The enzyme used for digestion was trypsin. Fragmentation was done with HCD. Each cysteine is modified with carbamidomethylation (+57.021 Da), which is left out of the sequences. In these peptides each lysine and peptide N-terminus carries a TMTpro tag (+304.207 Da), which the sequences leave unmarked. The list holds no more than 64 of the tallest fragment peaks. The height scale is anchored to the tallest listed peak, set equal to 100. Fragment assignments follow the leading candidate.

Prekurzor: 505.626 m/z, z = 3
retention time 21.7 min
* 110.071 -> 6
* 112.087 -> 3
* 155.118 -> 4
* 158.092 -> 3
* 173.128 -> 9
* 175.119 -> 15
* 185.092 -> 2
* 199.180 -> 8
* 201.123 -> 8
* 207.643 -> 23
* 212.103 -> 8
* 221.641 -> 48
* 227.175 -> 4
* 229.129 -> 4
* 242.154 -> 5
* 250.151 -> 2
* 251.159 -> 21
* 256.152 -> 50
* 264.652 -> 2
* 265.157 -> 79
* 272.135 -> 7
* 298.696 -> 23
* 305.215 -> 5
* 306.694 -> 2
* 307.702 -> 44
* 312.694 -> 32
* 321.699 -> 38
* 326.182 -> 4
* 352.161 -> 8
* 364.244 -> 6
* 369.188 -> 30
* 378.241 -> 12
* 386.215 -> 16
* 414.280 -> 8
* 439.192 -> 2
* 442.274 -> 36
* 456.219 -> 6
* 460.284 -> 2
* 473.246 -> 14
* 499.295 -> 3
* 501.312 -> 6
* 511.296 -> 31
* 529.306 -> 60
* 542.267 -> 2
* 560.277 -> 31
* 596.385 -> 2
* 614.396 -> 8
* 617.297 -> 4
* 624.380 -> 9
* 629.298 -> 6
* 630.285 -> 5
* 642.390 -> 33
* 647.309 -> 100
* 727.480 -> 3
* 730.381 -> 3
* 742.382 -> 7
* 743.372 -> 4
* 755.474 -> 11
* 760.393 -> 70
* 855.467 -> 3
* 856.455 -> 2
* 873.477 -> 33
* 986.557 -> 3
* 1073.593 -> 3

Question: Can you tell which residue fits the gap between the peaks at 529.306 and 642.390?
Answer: A difference of 113.084 is observed; it matches leucine or isoleucine (L/I), residue mass 113.084.

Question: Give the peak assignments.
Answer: 175.119 y1 +R, 386.215 y3 +PN, 473.246 y4 +S, 560.277 y5 +S, 647.309 y6 +S, 760.393 y7 +L, 873.477 y8 +L, 986.557 y9 +L, 1073.593 y10 +S, 442.274 b1 +H, 221.641 b1^2, 529.306 b2 +S, 265.157 b2^2, 642.390 b3 +L, 321.699 b3^2, 755.474 b4 +L, 378.241 b4^2, 158.092 y1-17, 272.135 y2-17, 369.188 y3-17, 456.219 y4-17, 542.267 y5-18, 629.298 y6-18, 630.285 y6-17, 742.382 y7-18, 743.372 y7-17, 855.467 y8-18, 856.455 y8-17, 511.296 b2-18, 256.152 b2-18^2, 624.380 b3-18, 312.694 b3-18^2, 414.280 a1, 501.312 a2, 614.396 a3, 727.480 a4, 173.128 internal SL-28, 185.092 internal SP, 199.180 internal LL-28, 201.123 internal SL, 212.103 internal PN, 227.175 internal LL, 110.071 H immonium, 112.087 R-17 immonium, 305.215 tag ion

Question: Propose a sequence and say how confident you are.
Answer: HSLLLSSSPNR
Reliability: near certain
Runners-up: nothing close

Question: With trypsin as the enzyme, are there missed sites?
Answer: Zero.